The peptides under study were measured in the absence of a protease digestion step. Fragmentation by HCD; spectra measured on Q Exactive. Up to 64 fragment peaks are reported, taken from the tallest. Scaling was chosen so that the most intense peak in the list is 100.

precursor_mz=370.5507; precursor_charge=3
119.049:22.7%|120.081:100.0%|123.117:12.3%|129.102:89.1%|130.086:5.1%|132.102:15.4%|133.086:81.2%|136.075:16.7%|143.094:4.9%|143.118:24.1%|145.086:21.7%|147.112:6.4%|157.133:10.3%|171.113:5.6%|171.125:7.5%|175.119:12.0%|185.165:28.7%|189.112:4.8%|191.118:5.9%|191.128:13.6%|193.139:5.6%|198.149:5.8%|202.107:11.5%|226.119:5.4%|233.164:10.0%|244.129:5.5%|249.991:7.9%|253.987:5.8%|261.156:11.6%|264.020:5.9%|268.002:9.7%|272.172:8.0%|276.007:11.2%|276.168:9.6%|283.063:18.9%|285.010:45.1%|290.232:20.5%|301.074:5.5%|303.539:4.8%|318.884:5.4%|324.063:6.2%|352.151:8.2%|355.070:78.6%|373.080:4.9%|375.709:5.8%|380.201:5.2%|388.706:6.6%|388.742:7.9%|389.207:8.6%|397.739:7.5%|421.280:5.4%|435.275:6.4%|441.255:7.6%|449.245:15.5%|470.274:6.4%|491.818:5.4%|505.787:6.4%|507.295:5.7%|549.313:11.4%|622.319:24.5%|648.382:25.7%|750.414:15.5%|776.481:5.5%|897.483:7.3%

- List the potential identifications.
  VIFKDFVNK
Confidence in the match: 0.99

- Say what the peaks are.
  147.112 -> y1, 261.156 -> y2, 507.295 -> y4, 622.319 -> y5, 897.483 -> y7, 449.245 -> y7²⁺, 505.787 -> y8²⁺, 750.414 -> b6, 375.709 -> b6²⁺, 129.102 -> y1-H2O, 130.086 -> y1-NH3, 244.129 -> y2-NH3, 185.165 -> a2, 120.081 -> F immonium

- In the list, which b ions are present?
  b6.